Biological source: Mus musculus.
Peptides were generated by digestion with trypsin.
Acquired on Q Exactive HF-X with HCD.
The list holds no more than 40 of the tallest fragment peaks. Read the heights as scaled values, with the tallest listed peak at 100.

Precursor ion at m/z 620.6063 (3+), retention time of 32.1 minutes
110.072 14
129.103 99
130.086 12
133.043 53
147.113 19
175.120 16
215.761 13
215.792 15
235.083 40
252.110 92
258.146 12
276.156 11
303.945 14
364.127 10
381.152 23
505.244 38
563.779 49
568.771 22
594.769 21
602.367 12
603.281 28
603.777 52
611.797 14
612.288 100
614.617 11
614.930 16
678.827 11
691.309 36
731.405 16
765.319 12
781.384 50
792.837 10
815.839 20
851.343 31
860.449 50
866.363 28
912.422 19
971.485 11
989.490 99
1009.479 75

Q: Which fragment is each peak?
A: 129.103 is y1-H2O; 130.086 is y1-NH3; 133.043 is imm. C(cam); 147.113 is y1; 258.146 is y2-H2O; 276.156 is y2; 505.244 is y8++; 614.930 is precursor-NH3+++; 691.309 is b6; 765.319 is y12++; 781.384 is y6; 792.837 is b13++; 815.839 is y13++; 851.343 is b7; 866.363 is y14++; 912.422 is y7; 1009.479 is y8

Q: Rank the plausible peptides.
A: KTTC(cam)EAC(cam)PMGYREEK - 0.99
Apparently also in the isolation window: NHEEEVNTLR (2+), giving 175.120 is y1; 252.110 is b2; 381.152 is b3; 602.367 is y5; 731.405 is y6; 860.449 is y7; 989.490 is y8